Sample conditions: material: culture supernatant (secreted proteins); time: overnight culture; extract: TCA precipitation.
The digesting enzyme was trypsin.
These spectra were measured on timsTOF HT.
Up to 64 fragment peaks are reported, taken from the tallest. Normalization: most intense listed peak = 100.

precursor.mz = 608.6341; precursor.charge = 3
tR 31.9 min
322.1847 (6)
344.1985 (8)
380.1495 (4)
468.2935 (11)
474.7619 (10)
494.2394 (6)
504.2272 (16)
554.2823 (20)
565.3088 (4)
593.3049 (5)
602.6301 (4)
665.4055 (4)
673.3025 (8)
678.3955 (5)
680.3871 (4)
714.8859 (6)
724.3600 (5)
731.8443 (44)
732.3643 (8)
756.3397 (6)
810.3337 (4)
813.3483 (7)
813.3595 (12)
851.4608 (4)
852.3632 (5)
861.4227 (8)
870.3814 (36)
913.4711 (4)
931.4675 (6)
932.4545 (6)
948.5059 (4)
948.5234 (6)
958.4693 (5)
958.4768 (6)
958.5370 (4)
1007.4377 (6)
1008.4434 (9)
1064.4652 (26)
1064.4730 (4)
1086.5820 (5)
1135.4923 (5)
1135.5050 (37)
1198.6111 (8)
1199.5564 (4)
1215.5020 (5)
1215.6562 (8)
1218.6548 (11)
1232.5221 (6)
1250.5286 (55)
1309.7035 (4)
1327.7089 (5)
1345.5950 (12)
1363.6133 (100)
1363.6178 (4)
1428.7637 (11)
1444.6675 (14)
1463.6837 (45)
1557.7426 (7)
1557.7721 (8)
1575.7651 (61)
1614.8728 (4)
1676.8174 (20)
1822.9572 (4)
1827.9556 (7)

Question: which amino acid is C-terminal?
Arginine [R].

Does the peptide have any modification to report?
Negative.

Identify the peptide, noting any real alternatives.
1) FTIVLDAGHGGSDHGANR	99%

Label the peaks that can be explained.
y5+ (554.2823) | y7+ (756.3397) | y8+ (813.3595) | y9+ (870.3814) | y10+ (1007.4377) | y10++ (504.2272) | y11+ (1064.4652) | y12+ (1135.5050) | y13+ (1250.5286) | y14+ (1363.6133) | y15++ (731.8443) | y16+ (1575.7651) | y17+ (1676.8174) | y9-H2O+ (852.3632) | y13-H2O+ (1232.5221) | y14-H2O+ (1345.5950) | y14-H2O++ (673.3025) | y15-H2O+ (1444.6675) | y16-H2O+ (1557.7426) | b3-H2O+ (344.1985) | prec-H2O+++ (602.6301)

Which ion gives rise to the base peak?
Peak at m/z 1363.6133, assigned y14+: the last 14 residues (LDAGHGGSDHGANR), charge 1+.

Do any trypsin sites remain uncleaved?
None.

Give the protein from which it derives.
N-acetylmuramoyl-L-alanine amidase (D1631_01595, A0A3M7TBX5), residues 27 to 44.